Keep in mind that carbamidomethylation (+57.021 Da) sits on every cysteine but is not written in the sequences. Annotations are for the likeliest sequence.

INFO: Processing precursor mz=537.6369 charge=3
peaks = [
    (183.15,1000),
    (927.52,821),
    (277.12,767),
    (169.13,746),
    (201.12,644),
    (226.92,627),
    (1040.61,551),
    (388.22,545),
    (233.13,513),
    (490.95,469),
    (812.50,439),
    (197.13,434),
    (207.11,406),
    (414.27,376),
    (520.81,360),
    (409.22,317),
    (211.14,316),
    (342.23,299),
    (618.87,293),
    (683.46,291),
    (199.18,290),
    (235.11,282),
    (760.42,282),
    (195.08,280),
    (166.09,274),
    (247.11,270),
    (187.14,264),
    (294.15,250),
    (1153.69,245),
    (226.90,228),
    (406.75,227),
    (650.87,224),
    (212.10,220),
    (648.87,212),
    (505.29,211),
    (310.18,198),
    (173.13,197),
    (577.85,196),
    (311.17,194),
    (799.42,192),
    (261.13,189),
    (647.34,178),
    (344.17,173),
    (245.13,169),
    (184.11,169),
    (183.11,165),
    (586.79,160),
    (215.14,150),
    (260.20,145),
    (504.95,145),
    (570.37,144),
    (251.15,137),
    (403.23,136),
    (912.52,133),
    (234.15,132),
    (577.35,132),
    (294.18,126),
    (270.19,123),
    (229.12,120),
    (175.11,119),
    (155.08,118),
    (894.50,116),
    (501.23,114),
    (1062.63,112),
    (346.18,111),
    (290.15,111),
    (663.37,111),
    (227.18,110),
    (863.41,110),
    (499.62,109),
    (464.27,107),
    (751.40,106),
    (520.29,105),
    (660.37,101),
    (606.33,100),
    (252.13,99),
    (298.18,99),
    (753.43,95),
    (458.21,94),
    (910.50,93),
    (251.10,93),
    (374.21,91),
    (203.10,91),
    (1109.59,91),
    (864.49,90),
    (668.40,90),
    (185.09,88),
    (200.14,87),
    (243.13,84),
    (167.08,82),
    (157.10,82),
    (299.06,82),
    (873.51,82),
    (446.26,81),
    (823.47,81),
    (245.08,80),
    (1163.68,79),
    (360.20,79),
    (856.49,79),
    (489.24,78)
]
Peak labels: 260.20 y2 +LK | 414.27 y4 +PG | 570.37 y5 +R | 683.46 y6 +L | 342.23 y6++ | 812.50 y7 +E | 406.75 y7++ | 927.52 y8 +N[Deamidated] | 464.27 y8++ | 1040.61 y9 +L | 520.81 y9++ | 1153.69 y10 +I | 577.35 y10++ | 650.87 y11++ +M[Oxidation] | 499.62 y13+++ +PV | 212.10 b2 +NP | 311.17 b3 +V | 458.21 b4 +M[Oxidation] | 910.50 y8-NH3 | 618.87 y11-CH4SO++ | 195.08 b2-NH3 | 294.15 b3-NH3 | 184.11 a2 | 344.17 int. PVM[Oxidation] | 360.20 int. VM[Oxidation]I | 374.21 int. M[Oxidation]IL | 489.24 int. M[Oxidation]ILN[Deamidated]
Plausible peptides: {"NPVM[Oxidation]ILN[Deamidated]ELRPGLK": 0.99}
Theoretical neutral mass: 1609.8862 Da | Matched intensity: 30% | Backbone bonds with an ion: 11 of 13 | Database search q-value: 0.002 | Measured neutral mass: 1609.889 Da | Order not fixed by the main ion series: P11-G12, L13-K14

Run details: The protein sample was treated with trypsin for digestion. Fragment spectra were generated by HCD and measured on Orbitrap Exploris 480.